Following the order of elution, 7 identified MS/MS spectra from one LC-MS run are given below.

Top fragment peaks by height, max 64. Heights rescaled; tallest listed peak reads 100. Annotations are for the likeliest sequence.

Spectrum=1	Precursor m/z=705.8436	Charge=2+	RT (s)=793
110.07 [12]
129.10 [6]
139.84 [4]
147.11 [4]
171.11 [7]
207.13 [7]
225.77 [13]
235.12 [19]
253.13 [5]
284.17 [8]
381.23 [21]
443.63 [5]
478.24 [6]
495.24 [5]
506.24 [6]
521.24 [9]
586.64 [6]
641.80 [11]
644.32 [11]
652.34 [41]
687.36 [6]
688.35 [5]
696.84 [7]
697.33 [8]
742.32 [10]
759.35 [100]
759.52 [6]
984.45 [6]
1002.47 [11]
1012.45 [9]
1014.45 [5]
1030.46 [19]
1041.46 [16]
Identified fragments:
147.11  y(1)
284.17  y(2)
381.23  y(3)
652.34  y(6)
644.32  b(6)
759.35  b(7)
1030.46  b(10)
129.10  y(1)-H2O
742.32  b(7)-NH3
1012.45  b(10)-H2O
1002.47  a(10)
696.84  precursor-H2O(2+)
697.33  precursor-NH3(2+)
171.11  int. AV
207.13  int. PH-CO
235.12  int. PH
506.24  int. PSSPH
110.07  imm. H
Top hit: RGMAVEDPSSPHK
Reliability: good, 90%
Elemental formula: C58H95N19O20S; Intensity explained: 74%; Bonds covered: 5 of 12

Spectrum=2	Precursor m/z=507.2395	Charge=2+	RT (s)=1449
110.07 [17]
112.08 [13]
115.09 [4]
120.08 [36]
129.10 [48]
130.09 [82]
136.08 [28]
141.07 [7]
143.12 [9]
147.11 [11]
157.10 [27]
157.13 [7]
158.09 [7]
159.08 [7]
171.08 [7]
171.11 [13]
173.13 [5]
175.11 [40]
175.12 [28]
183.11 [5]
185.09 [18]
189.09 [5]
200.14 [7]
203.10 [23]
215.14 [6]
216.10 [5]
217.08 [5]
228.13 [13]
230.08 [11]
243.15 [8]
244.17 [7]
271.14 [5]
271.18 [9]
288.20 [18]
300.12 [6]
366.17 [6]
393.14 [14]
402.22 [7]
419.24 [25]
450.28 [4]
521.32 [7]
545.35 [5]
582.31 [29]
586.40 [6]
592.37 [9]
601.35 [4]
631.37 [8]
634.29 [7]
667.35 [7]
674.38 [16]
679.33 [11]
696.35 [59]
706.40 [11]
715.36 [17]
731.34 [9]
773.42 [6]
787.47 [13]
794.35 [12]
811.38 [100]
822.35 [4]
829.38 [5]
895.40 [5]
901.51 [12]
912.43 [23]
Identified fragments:
175.12  y(1)
288.20  y(2)
419.24  y(3)
582.31  y(4)
696.35  y(5)
811.38  y(6)
912.43  y(7)
203.10  b(2)
158.09  y(1)-NH3
271.18  y(2)-NH3
402.22  y(3)-NH3
679.33  y(5)-NH3
794.35  y(6)-NH3
895.40  y(7)-NH3
185.09  b(2)-H2O
300.12  b(3)-H2O
175.11  a(2)
189.09  int. TD-CO
217.08  int. TD
230.08  int. DN
393.14  int. DNY
136.08  imm. Y
Top hit: TTDNYMLR
Reliability: firm, 99%
Elemental formula: C42H68N12O15S; Intensity explained: 49%; Bonds covered: 7 of 7
Probably mixed in: KGITAEDVNAAFRK/3 at m/z 507.28, with y(1) 147.11, y(3) 450.28, y(4) 521.32, y(6) 706.40, b(7) 715.36

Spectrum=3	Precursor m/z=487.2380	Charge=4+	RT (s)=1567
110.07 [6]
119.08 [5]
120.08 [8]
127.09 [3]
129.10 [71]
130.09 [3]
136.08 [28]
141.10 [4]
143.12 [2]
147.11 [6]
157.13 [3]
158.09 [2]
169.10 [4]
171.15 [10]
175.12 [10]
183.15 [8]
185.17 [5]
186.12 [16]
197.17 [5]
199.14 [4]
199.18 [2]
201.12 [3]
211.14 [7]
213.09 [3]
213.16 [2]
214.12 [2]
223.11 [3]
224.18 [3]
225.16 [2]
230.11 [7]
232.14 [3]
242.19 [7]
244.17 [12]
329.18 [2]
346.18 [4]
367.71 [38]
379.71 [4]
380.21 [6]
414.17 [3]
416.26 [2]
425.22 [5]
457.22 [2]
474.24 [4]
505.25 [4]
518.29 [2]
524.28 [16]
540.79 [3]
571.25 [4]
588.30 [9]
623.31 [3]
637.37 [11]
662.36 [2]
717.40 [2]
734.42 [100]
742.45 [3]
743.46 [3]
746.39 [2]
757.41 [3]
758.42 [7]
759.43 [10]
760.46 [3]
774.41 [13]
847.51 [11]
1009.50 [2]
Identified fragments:
175.12  y(1)
232.14  y(2)
346.18  y(3)
474.24  y(4)
623.31  b(5)
1009.50  b(9)
505.25  b(9)(2+)
158.09  y(1)-NH3
457.22  y(4)-NH3
571.25  y(5)-NH3
110.07  imm. H
136.08  imm. Y
Top hit: KDELHLTDGVSYNQNGR
Reliability: good, 90%
Elemental formula: C81H128N26O30; Intensity explained: 14%; Bonds covered: 6 of 16

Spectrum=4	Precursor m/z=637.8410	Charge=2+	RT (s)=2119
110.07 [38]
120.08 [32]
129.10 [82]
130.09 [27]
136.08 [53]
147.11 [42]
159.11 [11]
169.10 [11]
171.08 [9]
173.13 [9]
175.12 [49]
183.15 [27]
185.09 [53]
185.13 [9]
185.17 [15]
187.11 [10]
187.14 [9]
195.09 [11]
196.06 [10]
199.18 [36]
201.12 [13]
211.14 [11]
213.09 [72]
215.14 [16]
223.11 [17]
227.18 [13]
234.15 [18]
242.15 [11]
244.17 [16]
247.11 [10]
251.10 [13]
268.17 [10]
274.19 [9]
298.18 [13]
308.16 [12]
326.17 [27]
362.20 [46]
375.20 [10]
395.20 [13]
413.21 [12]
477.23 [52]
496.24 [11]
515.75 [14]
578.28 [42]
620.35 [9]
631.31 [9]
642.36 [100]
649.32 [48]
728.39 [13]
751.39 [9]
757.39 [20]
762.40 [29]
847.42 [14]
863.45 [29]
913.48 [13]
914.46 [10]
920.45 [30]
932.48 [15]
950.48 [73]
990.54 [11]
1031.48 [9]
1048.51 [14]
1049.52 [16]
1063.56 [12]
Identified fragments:
175.12  y(1)
375.20  y(3)
642.36  y(6)
757.39  y(7)
920.45  y(8)
1048.51  y(9)
227.18  b(2)
1031.48  y(9)-NH3
515.75  y(9)-H2O(2+)
199.18  a(2)
242.15  int. AVA
268.17  int. PAV
136.08  imm. Y
1049.52  y(9) 13C
Top hit: LLQYDPAVAER
Reliability: firm, 99%
Elemental formula: C57H91N15O18; Intensity explained: 26%; Bonds covered: 6 of 10

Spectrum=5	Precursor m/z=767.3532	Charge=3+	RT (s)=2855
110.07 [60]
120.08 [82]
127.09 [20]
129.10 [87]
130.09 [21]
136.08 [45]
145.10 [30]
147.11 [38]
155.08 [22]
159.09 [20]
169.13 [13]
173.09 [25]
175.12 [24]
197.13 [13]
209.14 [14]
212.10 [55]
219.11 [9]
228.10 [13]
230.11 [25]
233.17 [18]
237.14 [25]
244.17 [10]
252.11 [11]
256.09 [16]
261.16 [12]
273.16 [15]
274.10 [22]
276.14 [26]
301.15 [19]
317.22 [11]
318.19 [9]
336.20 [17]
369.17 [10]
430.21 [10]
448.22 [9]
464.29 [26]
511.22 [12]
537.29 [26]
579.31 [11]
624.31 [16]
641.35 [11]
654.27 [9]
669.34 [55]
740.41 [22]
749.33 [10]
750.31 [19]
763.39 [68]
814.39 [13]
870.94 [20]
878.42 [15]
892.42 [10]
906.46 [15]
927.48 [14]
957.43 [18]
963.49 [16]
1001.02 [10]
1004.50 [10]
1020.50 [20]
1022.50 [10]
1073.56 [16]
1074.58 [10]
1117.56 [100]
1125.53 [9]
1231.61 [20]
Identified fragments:
175.12  y(1)
537.29  y(4)
763.39  y(6)
878.42  y(7)
957.43  y(15)(2+)
274.10  b(3)
256.09  b(3)-H2O
110.07  imm. H
120.08  imm. F
159.09  imm. W
Top hit: DGTIMEWAQDFKDPEPQHR
Reliability: good, 90%
Elemental formula: C100H146N28O33S; Intensity explained: 24%; Bonds covered: 6 of 18

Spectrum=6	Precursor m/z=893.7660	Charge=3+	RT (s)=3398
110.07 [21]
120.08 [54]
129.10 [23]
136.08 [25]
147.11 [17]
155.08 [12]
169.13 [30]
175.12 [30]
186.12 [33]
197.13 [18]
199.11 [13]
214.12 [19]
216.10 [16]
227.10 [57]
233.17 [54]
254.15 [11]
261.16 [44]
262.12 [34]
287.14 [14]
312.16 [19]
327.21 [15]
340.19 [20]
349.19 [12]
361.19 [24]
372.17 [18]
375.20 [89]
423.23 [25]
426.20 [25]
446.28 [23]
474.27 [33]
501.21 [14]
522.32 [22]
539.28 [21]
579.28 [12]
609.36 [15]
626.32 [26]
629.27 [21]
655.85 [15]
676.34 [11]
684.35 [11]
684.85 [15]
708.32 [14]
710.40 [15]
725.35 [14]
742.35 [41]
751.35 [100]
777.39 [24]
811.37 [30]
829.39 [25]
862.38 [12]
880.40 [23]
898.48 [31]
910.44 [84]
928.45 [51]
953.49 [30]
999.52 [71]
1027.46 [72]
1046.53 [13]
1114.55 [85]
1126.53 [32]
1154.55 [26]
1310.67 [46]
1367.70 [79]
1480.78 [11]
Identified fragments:
147.11  y(1)
349.19  y(3)
751.35  y(7)
880.40  y(8)
1027.46  y(9)
1126.53  y(10)
372.17  b(3)
501.21  b(4)
629.27  b(5)
742.35  b(6)
829.39  b(7)
928.45  b(8)
1154.55  b(10)
684.85  b(12)(2+)
777.39  b(14)(2+)
129.10  y(1)-H2O
862.38  y(8)-H2O
811.37  b(7)-H2O
910.44  b(8)-H2O
287.14  int. TNA
340.19  int. PEI
626.32  int. PEITNA
110.07  imm. H
120.08  imm. F
136.08  imm. Y
Top hit: AYHEQLSVPEITNAVFEPSSMMAK
Reliability: firm, 99%
Elemental formula: C118H183N29O38S2; Intensity explained: 41%; Bonds covered: 14 of 23

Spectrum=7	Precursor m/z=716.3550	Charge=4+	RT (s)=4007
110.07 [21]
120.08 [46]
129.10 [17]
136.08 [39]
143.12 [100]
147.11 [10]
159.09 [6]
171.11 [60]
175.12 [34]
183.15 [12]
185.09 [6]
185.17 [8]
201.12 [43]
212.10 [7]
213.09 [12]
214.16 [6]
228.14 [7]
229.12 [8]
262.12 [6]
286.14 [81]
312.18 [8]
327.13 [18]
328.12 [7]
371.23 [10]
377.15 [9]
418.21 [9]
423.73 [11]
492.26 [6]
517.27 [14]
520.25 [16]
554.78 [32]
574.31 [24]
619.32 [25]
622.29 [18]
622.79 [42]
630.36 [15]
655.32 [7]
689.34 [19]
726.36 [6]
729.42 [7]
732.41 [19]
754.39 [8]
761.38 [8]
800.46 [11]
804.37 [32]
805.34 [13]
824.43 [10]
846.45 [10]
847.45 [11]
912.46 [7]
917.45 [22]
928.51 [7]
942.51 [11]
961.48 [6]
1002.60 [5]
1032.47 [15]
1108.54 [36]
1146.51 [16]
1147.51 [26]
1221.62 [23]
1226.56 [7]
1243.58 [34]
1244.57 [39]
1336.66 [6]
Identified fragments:
175.12  y(1)
312.18  y(2)
574.31  y(4)
689.34  y(5)
804.37  y(6)
917.45  y(7)
1032.47  y(8)
1146.51  y(9)
1243.58  y(10)
622.29  y(10)(2+)
171.11  b(2)
286.14  b(3)
1226.56  y(10)-NH3
143.12  a(2)
185.09  int. PD-CO
201.12  int. LD-CO
212.10  int. PN
213.09  int. PD
228.14  int. IN
229.12  int. LD
262.12  int. NF
327.13  int. PND
377.15  int. NFD
520.25  int. PDVAH
619.32  int. PDVAHV
110.07  imm. H
120.08  imm. F
136.08  imm. Y
1244.57  y(10) 13C
Top hit: GLDIPDVAHVINFDLPNDIDDYVHR
Reliability: good, 90%
Elemental formula: C128H192N34O41; Intensity explained: 64%; Bonds covered: 11 of 24

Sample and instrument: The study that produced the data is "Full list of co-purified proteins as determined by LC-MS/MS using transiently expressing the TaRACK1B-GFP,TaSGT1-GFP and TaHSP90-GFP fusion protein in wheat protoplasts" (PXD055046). Sampled organism(s): Triticum aestivum. GFP-tagged wheat proteins TaRACK1B, TaSGT1 and TaHSP90 were transiently expressed in wheat protoplasts and immunoprecipitated to identify their co-purifying interacting proteins by LC-MS/MS. Each run holds the pull-down of one bait protein. Conditions of this sample: material: protoplasts; genotype: transient expression of TaSGT1-GFP; treatment: bait TaSGT1-GFP; time: 16 h after transfection; extract: immunoprecipitation eluate. Digestion of the proteins employed trypsin. Fragmentation was carried out by HCD.